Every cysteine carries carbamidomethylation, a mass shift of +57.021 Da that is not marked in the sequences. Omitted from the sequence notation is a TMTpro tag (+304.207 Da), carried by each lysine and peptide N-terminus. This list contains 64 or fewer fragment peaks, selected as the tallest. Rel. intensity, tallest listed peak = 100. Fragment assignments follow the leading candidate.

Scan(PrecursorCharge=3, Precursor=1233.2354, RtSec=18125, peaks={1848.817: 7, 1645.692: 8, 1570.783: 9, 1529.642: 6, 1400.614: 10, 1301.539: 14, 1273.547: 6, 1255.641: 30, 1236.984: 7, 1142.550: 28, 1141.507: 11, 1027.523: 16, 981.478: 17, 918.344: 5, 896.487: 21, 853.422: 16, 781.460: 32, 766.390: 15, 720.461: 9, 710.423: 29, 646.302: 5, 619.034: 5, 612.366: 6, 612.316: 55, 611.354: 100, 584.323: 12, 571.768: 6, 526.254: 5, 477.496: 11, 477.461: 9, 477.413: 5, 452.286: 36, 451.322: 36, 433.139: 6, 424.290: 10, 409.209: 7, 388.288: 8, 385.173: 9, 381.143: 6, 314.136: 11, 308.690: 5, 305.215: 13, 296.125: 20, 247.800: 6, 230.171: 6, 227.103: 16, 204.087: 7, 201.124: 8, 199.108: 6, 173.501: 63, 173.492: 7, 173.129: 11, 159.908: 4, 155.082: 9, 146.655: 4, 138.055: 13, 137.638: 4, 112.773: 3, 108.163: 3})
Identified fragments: y1 at 451.322, y2 at 611.354, y3 at 710.423, y4 at 781.460, y5 at 896.487, y6 at 1027.523, y7 at 1142.550, y8 at 1255.641, y11 at 1570.783, b1 at 452.286, b2 at 612.316, b4 at 766.390, b5 at 853.422, b6 at 981.478, b7 at 1141.507, b8 at 1301.539, b9 at 1400.614, b10 at 1529.642, a1 at 424.290, a2 at 584.323, a8 at 1273.547, internal-PG at 155.082, internal-SI-CO at 173.129, internal-PE-CO at 199.108, internal-SI at 201.124, internal-PE at 227.103, internal-PES-H2O at 296.125, internal-PES at 314.136, internal-DMDA at 433.139, whole tag at 305.215
Match: FCPGSQCCVEDGPESIDSIIDMDAVCK
Posterior probability: 0.99
Modified residues: only the fixed ones
Theoretical neutral mass: 3696.6735 Da
Share of listed intensity explained: 71%
Cleavages seen: 18 of 26
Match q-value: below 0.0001
Measured neutral mass: 3696.684 Da

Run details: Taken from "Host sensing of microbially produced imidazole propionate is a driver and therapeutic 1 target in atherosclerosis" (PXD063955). Organism: Mus musculus. Digestion was done with trypsin. Spectra were acquired by HCD fragmentation; the instrument was Orbitrap Fusion.